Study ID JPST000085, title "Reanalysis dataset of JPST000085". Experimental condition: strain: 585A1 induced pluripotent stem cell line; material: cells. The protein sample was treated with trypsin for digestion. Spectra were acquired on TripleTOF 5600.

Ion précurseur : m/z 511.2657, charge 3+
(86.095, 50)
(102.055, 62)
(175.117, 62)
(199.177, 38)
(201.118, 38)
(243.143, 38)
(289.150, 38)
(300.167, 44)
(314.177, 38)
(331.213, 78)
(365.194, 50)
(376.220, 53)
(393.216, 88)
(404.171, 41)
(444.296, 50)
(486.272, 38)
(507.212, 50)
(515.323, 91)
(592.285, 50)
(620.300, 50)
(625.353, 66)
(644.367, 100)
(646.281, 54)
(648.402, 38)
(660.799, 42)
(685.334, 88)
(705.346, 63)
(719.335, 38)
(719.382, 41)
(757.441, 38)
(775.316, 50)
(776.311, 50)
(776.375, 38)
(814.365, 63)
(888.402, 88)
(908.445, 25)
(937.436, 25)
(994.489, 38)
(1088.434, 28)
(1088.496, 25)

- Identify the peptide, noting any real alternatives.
  DKLEC[Carbamidomethyl]ELEALVGR
Confidence: secure, 99%
Alternative assignments: nothing close

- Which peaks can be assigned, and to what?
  {"175.117": "y1", "331.213": "y3", "444.296": "y4", "515.323": "y5", "644.367": "y6", "757.441": "y7", "646.281": "b5", "775.316": "b6", "888.402": "b7", "1088.496": "b9", "314.177": "y3-NH3", "592.285": "b10-H2O++", "86.095": "immonium L/I", "102.055": "immonium E"}